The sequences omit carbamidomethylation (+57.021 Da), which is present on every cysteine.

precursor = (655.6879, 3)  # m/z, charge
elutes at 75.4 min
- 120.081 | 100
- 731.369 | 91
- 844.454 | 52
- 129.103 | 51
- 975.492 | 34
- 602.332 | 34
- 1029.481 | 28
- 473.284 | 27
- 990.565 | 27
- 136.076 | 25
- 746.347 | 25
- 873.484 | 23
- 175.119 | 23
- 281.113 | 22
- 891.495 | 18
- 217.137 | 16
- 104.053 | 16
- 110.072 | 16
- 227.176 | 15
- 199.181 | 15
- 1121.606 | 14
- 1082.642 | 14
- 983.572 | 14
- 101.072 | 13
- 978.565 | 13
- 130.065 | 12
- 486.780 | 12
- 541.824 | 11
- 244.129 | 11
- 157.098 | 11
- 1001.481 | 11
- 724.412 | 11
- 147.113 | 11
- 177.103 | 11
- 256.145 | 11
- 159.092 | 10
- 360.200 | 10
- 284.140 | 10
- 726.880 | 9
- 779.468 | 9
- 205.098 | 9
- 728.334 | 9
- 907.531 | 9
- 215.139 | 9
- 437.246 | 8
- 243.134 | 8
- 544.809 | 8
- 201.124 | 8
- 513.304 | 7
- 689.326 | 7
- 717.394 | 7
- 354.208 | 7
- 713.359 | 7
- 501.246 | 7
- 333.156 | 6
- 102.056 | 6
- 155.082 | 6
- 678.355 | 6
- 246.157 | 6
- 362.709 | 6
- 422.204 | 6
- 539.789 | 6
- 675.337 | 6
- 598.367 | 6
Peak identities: 175.119 y1, 246.157 y2, 360.200 y3, 473.284 y4, 602.332 y5, 731.369 y6, 844.454 y7, 975.492 y8, 678.355 y12 2+, 726.880 y13 2+, 157.098 b2, 513.304 b5, 354.208 b7 2+, 891.495 b9, 990.565 b10, 1121.606 b11, 713.359 y6-H2O, 873.484 b9-H2O, 437.246 b9-H2O 2+, 486.780 b10-H2O 2+, 129.103 a2, 244.129 a3, 215.139 internal IE-CO, 243.134 internal IE, 102.056 E immonium, 104.053 M immonium
Top candidate: GVN[Deamidated]KLPPPSVMIEEINAR
Confidence in the match: almost certain
Theoretical neutral mass: 1964.0401 Da
Mass error: +0.9 ppm
Explained intensity: 50%
Protein: Flavin-containing monooxygenase 1 (FMO1, Q01740)
Position in protein: 395-412
Taxon: Homo sapiens
Order taken from the database: G1-V2, N3-L5, P8-S9
Probably mixed in: GFQAQSFIATLK, charge 2, m/z 655.86; its peaks: 147.113 y1, 205.098 b2, 333.156 b3, 779.468 y7, 907.531 y8, 978.565 y9

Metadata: This one is from Homo sapiens. Recorded for this sample: material: kidney tissue; method: LC-MS/MS, Q Exactive HF. The proteins had been digested by trypsin. Fragmentation | HCD.